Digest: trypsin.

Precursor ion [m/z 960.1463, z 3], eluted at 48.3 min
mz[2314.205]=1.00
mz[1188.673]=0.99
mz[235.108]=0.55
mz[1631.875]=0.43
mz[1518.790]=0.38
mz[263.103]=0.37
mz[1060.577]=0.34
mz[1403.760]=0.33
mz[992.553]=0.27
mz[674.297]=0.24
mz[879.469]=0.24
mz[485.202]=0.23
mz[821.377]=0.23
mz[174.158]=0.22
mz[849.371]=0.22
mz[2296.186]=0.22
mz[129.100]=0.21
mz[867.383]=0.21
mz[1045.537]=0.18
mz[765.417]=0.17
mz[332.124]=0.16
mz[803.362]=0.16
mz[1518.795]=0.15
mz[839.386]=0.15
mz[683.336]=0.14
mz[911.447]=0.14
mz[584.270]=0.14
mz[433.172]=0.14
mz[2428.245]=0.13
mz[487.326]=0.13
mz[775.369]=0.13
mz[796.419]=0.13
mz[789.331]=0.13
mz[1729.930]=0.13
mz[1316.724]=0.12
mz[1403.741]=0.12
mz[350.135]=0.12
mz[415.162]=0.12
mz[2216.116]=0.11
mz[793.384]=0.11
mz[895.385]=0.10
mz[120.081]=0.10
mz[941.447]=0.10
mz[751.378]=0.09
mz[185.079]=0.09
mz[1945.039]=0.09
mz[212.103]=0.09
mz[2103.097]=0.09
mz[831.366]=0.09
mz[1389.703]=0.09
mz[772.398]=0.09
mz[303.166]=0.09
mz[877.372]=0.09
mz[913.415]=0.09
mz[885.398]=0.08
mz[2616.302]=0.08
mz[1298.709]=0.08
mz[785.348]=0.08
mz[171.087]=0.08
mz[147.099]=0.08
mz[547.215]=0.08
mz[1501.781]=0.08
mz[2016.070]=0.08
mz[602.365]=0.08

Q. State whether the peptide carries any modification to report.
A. Yes, modified as follows: deamidation on N14.

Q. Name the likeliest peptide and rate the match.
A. DFSTNPNSADVVLN[Deamidated]SQPVLNYDALRK (very high, 99%)

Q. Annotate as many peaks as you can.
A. 602.37 -> y5, 879.47 -> y7, 992.55 -> y8, 1188.67 -> y10, 1316.72 -> y11, 1403.76 -> y12, 1518.79 -> y13, 1631.88 -> y14, 1945.04 -> y17, 2016.07 -> y18, 2103.10 -> y19, 2314.21 -> y21, 2428.25 -> y22, 263.10 -> b2, 350.14 -> b3, 751.38 -> y13-NH3²⁺, 2296.19 -> y21-H2O, 332.12 -> b3-H2O, 433.17 -> b4-H2O, 547.22 -> b5-H2O, 235.11 -> a2, 212.10 -> internal NP, 485.20 -> internal PNSAD, 584.27 -> internal PNSADV, 120.08 -> imm(F)

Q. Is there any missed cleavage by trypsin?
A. 1 altogether: after R25.

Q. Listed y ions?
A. y5, y7, y8, y10, y11, y12, y13, y14, y17, y18, y19, y21 and y22.

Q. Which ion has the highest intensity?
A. m/z 2314.205 is assigned as y21, that is, the last 21 residues (PNSADVVLNSQPVLNYDALRK), charge 1+.